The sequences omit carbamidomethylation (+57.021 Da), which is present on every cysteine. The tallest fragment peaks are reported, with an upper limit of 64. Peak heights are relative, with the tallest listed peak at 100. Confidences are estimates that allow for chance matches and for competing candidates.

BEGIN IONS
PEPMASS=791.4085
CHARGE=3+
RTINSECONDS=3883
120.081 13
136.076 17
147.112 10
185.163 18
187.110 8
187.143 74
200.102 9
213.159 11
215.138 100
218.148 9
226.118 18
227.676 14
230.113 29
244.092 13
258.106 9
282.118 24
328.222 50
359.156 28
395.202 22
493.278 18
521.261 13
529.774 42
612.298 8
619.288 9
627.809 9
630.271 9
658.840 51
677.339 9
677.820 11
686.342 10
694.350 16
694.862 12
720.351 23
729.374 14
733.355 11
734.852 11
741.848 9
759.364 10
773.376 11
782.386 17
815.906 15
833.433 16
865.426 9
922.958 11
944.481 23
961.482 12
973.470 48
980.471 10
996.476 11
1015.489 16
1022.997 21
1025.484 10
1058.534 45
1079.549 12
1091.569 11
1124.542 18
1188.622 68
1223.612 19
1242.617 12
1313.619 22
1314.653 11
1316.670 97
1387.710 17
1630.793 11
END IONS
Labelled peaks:
147.112 → y1
218.148 → y2
493.278 → y4
944.481 → y8
1091.569 → y9
1316.670 → y11
658.840 → y11^2
1387.710 → y12
694.350 → y12^2
1630.793 → y14
815.906 → y14^2
865.426 → y15^2
922.958 → y16^2
973.470 → y17^2
1022.997 → y18^2
1079.549 → y19^2
215.138 → b2
328.222 → b3
187.143 → a2
185.163 → internal IV-CO
200.102 → internal QA
213.159 → internal IV
226.118 → internal PQ
244.092 → internal NE
120.081 → imm(F)
Sequence: TLIVTDVNEAPQFSQHVFQAK [high]
Precursor error: -5.7 ppm
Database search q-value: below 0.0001
From protein: Cadherin-17 (CDH17, Q12864)
Peptide ends: one end was not made by the enzyme
Stretches of unproven order: T1-L2, N8-E9, P11-Q12, S14-V17, F18-Q19

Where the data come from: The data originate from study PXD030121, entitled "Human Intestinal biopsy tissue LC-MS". The analysed material came from Homo sapiens. Biopsy ground in liquid nitrogen, TCA/acetone precipitation, urea solubilisation, reduction/alkylation, trypsin digestion; EASY-nLC 1200 nanoflow LC, Orbitrap Exploris 480, label-free. Experimental condition: material: colon biopsy tissue; clinical group: severe ulcerative colitis; treatment: none (no infliximab history). The digest was prepared with trypsin. Precursors were fragmented using HCD; instrument: Orbitrap Exploris 480.